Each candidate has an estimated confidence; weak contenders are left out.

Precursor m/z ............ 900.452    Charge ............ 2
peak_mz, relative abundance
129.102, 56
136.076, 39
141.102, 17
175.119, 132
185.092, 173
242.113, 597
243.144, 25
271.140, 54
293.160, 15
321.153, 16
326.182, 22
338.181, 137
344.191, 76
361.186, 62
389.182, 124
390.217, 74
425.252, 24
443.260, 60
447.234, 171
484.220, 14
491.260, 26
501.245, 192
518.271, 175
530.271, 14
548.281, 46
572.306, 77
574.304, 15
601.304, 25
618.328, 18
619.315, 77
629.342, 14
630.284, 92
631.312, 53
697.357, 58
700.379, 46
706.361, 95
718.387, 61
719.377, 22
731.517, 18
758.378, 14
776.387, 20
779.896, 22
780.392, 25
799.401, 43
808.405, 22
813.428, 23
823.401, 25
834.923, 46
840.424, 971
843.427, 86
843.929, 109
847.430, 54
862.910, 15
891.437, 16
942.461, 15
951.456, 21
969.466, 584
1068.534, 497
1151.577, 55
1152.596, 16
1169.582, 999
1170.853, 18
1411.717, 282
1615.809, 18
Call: [Acetyl]-AAGFK[GG]TVEPLEYYR
Estimated confidence: 0.99
Chemical formula: C83H122N20O25
Cleavages seen: 12 of 13
Protein: Exosome complex component RRP43 (Exosc8, Q9D753)
Precursor neutral mass: 1798.889 Da
Identified fragments:
- 136.08: immonium Y
- 175.12: y1
- 185.09: b2
- 242.11: b3
- 321.15: y2-NH3
- 326.18: K[GG]T-H2O internal
- 338.18: y2
- 344.19: K[GG]T internal
- 361.19: a4
- 389.18: b4
- 425.25: K[GG]TV-H2O internal
- 443.26: K[GG]TV internal
- 447.23: GFK[GG] internal
- 484.22: y3-NH3
- 491.26: FK[GG]T internal
- 501.25: y3
- 518.27: AGFK[GG] internal
- 548.28: GFK[GG]T internal
- 572.31: K[GG]TVE internal
- 630.28: y4
- 631.31: b5
- 697.36: y10-H2O²⁺
- 706.36: y10²⁺
- 779.90: y11²⁺
- 780.39: y11²⁺ iso1
- 799.40: y12-H2O²⁺
- 808.41: y12²⁺
- 813.43: b7-H2O
- 823.40: y6-NH3
- 834.92: y13-H2O²⁺
- 840.42: y6
- 843.93: y13²⁺
- 891.44: precursor-H2O²⁺
- 942.46: b8-H2O
- 951.46: y7-H2O
- 969.47: y7
- 1068.53: y8
- 1151.58: y9-H2O
- 1152.60: b10-H2O
- 1169.58: y9
- 1411.72: y10
- 1615.81: y12

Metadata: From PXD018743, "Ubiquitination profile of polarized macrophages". organism=Mus musculus. The study profiles protein ubiquitination in mouse macrophages polarized by different stimuli. Macrophages treated with PBS (control), LPS (pro-inflammatory) or IL-4 (alternative stimulation) were subjected to ubiquitin-remnant (K-ε-GG) peptide enrichment and label-free LC-MS/MS, one run per condition. Experimental condition: material: macrophages; treatment: lipopolysaccharide; extract: K-ε-GG ubiquitin remnant peptide enrichment. The sample was digested using trypsin. Spectra were acquired by HCD fragmentation; the instrument was Q Exactive.